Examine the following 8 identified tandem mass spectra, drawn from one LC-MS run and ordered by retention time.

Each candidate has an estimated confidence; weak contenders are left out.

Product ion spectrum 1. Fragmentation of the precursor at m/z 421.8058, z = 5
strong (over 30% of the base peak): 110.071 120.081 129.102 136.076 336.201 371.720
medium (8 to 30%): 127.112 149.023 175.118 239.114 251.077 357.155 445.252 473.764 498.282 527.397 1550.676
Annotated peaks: 175.118 (y1), 336.201 (y6^2), 371.720 (y7^2), 445.252 (y8^2), 473.764 (y9^2), 239.114 (b2), 498.282 (y4-NH3), 110.071 (imm. H), 120.081 (imm. F), 136.076 (imm. Y)
Best candidate: THHEM[Oxidation]KEYSGFAGVSRPR
Chance of being right: 90%
Other contenders: n/a
Modifications: oxidation on M5 | Elemental formula: C90H137N29O28S | Protein match: Bcl-2-associated transcription factor 1 (BCLAF1, Q9NYF8)

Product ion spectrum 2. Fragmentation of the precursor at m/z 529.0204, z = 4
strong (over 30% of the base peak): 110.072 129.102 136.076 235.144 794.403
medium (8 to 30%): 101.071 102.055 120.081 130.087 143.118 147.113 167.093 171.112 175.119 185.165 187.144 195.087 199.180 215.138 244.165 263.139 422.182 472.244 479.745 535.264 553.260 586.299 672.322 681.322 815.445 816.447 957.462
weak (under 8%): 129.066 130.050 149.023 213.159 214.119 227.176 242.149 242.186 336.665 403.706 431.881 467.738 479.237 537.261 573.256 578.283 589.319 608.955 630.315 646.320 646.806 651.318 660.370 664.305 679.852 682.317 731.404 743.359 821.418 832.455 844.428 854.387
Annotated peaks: 175.119 (y1), 422.182 (y3), 535.264 (y4), 672.322 (y5), 336.665 (y5^2), 743.359 (y6), 578.283 (y11^2), 646.806 (y12^2), 195.087 (b2), 651.318 (b7), 821.418 (b9), 479.745 (b10^2), 586.299 (b13^2), 854.387 (y7-NH3), 167.093 (a2), 214.119 (AAA internal), 101.071 (imm. Q), 110.072 (imm. H)
Best candidate: HGLQGASLGHAAAAQAHLSC[Carbamidomethyl]R
Chance of being right: 99%
Other contenders: n/a
Modifications: carbamidomethylation on C20 | Elemental formula: C87H141N33O27S | Protein match: Transcription factor Gibbin (AHDC1, Q5TGY3)

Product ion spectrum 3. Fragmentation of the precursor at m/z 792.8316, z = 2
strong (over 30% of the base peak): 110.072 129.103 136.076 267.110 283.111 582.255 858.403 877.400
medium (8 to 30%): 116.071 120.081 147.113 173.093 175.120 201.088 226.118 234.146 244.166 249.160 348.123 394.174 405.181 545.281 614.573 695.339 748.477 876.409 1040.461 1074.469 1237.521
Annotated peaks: 147.113 (y1), 234.146 (y2), 394.174 (y3), 582.255 (y5), 695.339 (y6), 858.403 (y7), 1074.469 (y9), 1237.521 (y10), 201.088 (b2), 348.123 (b3), 129.103 (y1-H2O), 173.093 (a2), 136.076 (imm. Y)
Best candidate: AEM[Oxidation]YSEYLSTC[Carbamidomethyl]SK
Chance of being right: 99%
Other contenders: n/a
Modifications: oxidation on M3 and carbamidomethylation on C11 | Elemental formula: C66H101N15O26S2 | Protein match: AT-rich interactive domain-containing protein 2 (ARID2, Q68CP9)

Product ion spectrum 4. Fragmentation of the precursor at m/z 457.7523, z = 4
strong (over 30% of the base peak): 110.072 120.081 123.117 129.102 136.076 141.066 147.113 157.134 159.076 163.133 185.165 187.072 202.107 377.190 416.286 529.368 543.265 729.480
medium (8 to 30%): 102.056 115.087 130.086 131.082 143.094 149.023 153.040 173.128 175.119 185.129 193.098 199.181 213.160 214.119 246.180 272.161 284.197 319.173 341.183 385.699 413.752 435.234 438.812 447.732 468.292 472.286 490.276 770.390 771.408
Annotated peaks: 175.119 (y1), 319.173 (y3), 543.265 (y5), 770.390 (y7), 385.699 (y7^2), 435.234 (y8^2), 377.190 (b3), 490.276 (b4), 193.098 (a2), 272.161 (SAL internal), 284.197 (ALV internal), 468.292 (RLPT internal), 110.072 (imm. H), 136.076 (imm. Y)
Best candidate: GYRLPTSALVNLSHGSR
Chance of being right: 90%
Other contenders: n/a
Modifications: none | Elemental formula: C79H130N26O24 | Protein match: 5'-3' exoribonuclease 1 (XRN1, Q8IZH2)

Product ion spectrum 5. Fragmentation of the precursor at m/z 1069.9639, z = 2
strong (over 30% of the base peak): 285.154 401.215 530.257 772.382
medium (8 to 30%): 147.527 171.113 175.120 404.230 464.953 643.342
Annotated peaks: 175.120 (y1), 401.215 (y3), 530.257 (y4), 643.342 (y5), 772.382 (y6), 171.113 (b2), 285.154 (b3)
Best candidate: VANFSNM[Oxidation]DEDDIELEPER
Chance of being right: 90%
Other contenders: n/a
Modifications: oxidation on M7 | Elemental formula: C88H135N23O37S | Protein match: Chromodomain-helicase-DNA-binding protein 1 (CHD1, O14646)

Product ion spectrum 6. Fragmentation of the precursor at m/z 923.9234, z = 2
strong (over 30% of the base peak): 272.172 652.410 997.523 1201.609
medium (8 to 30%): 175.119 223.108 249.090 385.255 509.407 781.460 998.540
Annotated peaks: 175.119 (y1), 272.172 (y2), 385.255 (y3), 652.410 (y6), 781.460 (y7), 997.523 (y9), 1201.609 (y11), 223.108 (a2), 249.090 (TM[Oxidation] internal)
Best candidate: SYTM[Oxidation]M[Oxidation]GFSEEPGIIPR
Chance of being right: 90%
Other contenders: n/a
Modifications: oxidation on M4 and oxidation on M5 | Elemental formula: C80H123N19O27S2 | Protein match: Kinesin-like protein KIF14 (KIF14, Q15058)

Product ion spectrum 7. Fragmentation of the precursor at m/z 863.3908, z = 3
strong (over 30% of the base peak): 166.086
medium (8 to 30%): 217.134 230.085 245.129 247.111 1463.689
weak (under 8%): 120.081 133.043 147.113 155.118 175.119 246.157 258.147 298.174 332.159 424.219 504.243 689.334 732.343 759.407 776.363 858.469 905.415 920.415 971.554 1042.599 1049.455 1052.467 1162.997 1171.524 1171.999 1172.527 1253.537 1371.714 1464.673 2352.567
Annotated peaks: 147.113 (y1), 424.219 (y3), 689.334 (y5), 776.363 (y6), 905.415 (y7), 1052.467 (y8), 1253.537 (y10), 1463.689 (y12), 732.343 (y12^2), 1049.455 (y18^2), 1171.524 (y20^2), 247.111 (b2), 1162.997 (y20-NH3^2), 298.174 (PLS internal), 332.159 (PFS internal), 504.243 (PFSTA internal), 120.081 (imm. F), 133.043 (imm. C(cam))
Best candidate: VM[Oxidation]PFSTAC[Carbamidomethyl]NTPLSNFESHQNYK
Chance of being right: 90%
Other contenders: n/a
Modifications: oxidation on M2 and carbamidomethylation on C8 | Elemental formula: C112H166N30O37S2 | Protein match: Isoleucine--tRNA ligase, cytoplasmic (IARS1, P41252)

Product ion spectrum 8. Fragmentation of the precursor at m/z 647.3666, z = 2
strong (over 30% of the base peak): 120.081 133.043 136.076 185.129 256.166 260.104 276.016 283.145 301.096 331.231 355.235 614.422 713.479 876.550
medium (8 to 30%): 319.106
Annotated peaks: 331.231 (y3), 614.422 (y6), 713.479 (y7), 876.550 (y8), 319.106 (b3), 301.096 (b3-H2O), 185.129 (IA internal), 260.104 (C[Carbamidomethyl]V internal), 355.235 (GLIA internal), 133.043 (imm. C(cam)), 136.076 (imm. Y)
Best candidate: GTC[Carbamidomethyl]VYVLGLIAK
Chance of being right: 90%
Other contenders: n/a
Modifications: carbamidomethylation on C3 | Elemental formula: C59H100N14O16S | Protein match: Rapamycin-insensitive companion of mTOR (RICTOR, Q6R327)

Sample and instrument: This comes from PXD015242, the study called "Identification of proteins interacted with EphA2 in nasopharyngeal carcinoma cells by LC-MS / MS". Derived from Homo sapiens. Sample details: strain: 5-8F nasopharyngeal carcinoma cell line; material: cell lysate; health: nasopharyngeal carcinoma; extract: anti-EphA2 co-immunoprecipitate, SDS-PAGE in-gel tryptic digest. The protease here was trypsin. Fragmentation was carried out by HCD, with Q Exactive as the instrument.